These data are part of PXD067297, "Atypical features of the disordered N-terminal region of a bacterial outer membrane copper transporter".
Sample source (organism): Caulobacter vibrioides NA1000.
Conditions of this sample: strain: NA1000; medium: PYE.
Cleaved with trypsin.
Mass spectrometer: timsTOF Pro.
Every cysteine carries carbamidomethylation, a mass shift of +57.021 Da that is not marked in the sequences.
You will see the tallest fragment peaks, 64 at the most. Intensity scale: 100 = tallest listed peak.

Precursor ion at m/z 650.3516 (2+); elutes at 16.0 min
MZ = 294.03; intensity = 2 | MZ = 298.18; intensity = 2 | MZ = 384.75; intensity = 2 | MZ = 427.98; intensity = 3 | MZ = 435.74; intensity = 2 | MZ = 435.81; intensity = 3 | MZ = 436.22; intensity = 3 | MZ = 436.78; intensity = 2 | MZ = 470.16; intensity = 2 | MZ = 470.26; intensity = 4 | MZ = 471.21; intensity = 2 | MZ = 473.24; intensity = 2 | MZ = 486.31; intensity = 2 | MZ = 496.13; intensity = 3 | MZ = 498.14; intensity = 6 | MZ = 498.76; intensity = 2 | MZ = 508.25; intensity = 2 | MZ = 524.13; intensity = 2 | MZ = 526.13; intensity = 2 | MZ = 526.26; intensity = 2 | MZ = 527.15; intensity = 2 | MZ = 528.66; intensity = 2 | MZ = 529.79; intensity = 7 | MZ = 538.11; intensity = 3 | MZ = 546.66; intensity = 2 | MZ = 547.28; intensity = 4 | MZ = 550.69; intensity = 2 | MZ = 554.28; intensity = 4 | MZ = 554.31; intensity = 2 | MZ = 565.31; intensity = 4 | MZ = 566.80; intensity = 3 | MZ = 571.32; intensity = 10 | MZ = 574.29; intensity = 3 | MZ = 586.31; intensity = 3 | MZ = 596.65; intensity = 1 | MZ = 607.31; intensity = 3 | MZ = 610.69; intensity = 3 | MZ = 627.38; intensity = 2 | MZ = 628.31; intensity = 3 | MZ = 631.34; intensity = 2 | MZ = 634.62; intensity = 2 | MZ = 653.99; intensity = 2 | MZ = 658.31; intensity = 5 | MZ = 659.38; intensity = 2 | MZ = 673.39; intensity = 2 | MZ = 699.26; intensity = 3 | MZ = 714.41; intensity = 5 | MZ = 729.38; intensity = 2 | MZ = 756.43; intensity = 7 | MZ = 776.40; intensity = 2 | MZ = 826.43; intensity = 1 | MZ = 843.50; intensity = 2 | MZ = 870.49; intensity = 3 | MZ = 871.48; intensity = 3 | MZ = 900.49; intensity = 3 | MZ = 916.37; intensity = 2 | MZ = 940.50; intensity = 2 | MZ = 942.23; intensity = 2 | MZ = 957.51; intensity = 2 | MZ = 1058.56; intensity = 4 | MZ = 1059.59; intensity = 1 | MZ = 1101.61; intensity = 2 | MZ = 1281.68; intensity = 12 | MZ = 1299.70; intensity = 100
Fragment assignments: {"571.32": "y5", "756.43": "y7", "870.49": "y8", "435.74": "y8(2+)", "957.51": "y9", "1058.56": "y10", "529.79": "y10(2+)", "565.31": "y11(2+)", "729.38": "b8", "826.43": "b9", "940.50": "y9-NH3", "470.26": "y9-H2O(2+)", "526.26": "b6-H2O", "1299.70": "p"}
Best candidate: GIATSNGKPAVER
Certainty: near certain, 99%
PTMs: none; Explained intensity: 53%; Source protein: Phosphatase/phosphohexomutase family protein (CCNA_02181, A0A0H3C8E9); Residues whose order the peaks leave open: G1-I2, G7-K8, A10-R13